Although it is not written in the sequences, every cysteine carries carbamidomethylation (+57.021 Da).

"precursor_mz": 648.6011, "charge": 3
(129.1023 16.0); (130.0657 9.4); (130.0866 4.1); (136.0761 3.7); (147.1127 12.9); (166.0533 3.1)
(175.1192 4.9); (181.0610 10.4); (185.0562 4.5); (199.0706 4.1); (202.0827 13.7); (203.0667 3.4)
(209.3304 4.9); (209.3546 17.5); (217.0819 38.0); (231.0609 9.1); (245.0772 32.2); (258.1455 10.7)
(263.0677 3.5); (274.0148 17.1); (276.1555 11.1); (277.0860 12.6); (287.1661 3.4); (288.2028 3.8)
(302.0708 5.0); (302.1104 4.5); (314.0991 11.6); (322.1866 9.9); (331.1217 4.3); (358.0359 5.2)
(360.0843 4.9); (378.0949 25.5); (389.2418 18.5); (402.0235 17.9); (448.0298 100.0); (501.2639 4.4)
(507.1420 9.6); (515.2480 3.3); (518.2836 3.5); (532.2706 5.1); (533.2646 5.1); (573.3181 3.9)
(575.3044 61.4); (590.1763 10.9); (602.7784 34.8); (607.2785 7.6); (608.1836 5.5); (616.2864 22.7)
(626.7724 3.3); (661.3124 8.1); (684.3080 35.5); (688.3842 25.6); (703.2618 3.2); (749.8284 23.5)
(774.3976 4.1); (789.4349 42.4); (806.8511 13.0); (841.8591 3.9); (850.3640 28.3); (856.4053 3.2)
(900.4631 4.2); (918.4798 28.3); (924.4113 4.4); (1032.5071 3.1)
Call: DESNMYGGSEWDQNRR (fairly high, 90%)
PTMs: none
Calculated mass: 1942.7864 Da
Precursor mass error: -2.5 ppm
Backbone bonds with an ion: 7 of 15
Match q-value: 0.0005
Fragment assignments:
217.0819,a2
684.3080,y11^2+
602.7784,y10^2+
245.0772,b2
850.3640,y14^2+
749.8284,y12^2+
202.0827,internal-GGS
806.8511,y13^2+
314.0991,b3-H2O
175.1192,y1
573.3181,y4
841.8591,y14-NH3^2+
136.0761,Y immonium
287.1661,y4^2+

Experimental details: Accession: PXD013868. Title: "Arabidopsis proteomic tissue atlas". The specimen is from Arabidopsis thaliana. Recorded for this sample: strain: Columbia-0; genotype: wild type. Proteolysis: trypsin. Which instrument and fragmentation? Q Exactive HF and HCD.